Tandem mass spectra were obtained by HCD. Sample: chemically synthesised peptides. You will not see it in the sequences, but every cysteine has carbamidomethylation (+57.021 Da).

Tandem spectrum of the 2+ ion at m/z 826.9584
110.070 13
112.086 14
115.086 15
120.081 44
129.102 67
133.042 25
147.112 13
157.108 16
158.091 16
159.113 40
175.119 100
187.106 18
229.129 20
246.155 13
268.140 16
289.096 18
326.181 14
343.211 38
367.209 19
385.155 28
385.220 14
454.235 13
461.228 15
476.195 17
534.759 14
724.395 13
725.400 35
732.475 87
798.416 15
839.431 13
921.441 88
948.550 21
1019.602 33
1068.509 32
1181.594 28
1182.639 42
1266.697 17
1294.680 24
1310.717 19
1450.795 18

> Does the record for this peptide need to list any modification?
Modifications to report: none.

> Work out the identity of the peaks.
m/z 112.086: immonium R-NH3
m/z 120.081: immonium F
m/z 157.108: y1-H2O
m/z 158.091: y1-NH3
m/z 159.113: a2
m/z 175.119: y1
m/z 187.106: b2
m/z 229.129: y2-NH3
m/z 246.155: y2
m/z 326.181: b3-NH3
m/z 343.211: b3
m/z 454.235: b4-NH3
m/z 461.228: b8++
m/z 534.759: b9++
m/z 725.400: y12-NH3++
m/z 732.475: y6
m/z 921.441: b8
m/z 948.550: y8
m/z 1068.509: b9
m/z 1181.594: b10
m/z 1182.639: y10
m/z 1294.680: b11
m/z 1310.717: y11

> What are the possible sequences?
SVRQYATDFLLLAR (confidence 99%)